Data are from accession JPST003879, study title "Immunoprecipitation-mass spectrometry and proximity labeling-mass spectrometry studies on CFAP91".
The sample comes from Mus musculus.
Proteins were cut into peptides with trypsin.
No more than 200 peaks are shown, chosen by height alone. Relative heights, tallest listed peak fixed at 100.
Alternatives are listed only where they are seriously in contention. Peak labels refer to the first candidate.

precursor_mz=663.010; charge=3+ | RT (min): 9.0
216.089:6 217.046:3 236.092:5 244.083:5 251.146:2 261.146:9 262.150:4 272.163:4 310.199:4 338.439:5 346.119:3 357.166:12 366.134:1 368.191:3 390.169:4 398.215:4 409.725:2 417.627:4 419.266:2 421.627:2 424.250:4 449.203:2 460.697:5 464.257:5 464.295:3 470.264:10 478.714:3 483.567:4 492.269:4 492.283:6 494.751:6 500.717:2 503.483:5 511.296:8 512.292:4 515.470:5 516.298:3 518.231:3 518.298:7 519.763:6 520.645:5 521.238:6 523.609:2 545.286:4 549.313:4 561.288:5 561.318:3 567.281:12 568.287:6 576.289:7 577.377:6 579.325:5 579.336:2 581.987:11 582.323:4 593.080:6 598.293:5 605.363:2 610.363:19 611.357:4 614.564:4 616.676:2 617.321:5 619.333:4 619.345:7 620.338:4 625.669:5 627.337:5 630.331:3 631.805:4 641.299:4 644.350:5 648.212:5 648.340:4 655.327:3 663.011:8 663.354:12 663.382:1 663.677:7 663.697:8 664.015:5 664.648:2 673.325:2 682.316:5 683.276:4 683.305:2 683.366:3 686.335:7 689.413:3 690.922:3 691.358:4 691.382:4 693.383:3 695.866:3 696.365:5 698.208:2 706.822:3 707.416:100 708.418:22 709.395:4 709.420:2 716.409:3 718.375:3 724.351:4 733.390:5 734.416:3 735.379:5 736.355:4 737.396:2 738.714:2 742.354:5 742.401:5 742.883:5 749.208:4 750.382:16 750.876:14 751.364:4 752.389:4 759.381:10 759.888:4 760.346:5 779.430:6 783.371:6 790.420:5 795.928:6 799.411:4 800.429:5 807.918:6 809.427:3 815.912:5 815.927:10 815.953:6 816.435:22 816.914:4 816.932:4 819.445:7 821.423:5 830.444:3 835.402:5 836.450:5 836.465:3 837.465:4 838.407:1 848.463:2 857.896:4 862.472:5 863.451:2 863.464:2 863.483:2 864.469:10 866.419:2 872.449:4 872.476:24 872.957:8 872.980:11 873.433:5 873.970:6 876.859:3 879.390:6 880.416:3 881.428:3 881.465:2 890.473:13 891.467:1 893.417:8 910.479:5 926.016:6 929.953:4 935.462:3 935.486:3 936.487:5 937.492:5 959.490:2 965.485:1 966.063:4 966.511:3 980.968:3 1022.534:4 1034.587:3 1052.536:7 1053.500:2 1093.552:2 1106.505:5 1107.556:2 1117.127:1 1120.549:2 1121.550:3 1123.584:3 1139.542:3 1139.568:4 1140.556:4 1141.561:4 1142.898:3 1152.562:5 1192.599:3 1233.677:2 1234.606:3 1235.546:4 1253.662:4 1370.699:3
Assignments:
707.416: y6
872.476: y15++
708.418: y6 isotope
610.363: y5
750.382: y13-H2O++
567.281: b10-H2O++
872.980: y15++ isotope
581.987: y15+++
759.381: y13++
470.264: b4
815.927: y14++
511.296: y4
663.011: prec+++
1052.536: y9
819.445: y7-NH3
576.289: b10++
561.288: y10-H2O++
836.450: y7
464.257: VLHN internal
735.379: b6
582.323: y15+++ isotope
631.805: b11-H2O++
1022.534: b9
759.888: y13++ isotope
1139.568: y10
398.215: y3
935.486: b8
368.191: b6++
830.444: b7-H2O
1121.550: y10-H2O
863.464: y15-H2O++
709.420: y6 2nd isotope
409.725: y7-H2O++
848.463: b7
965.485: y8
Peptide candidates: {"[Carbamidomethyl]-GELIQHISSEEPVLHNK": 0.65, "GE[Carbamidomethyl]LIQHISSEEPVLHNK": 0.05}
The fragments leave the site open.
Neutral mass: 1986.008 Da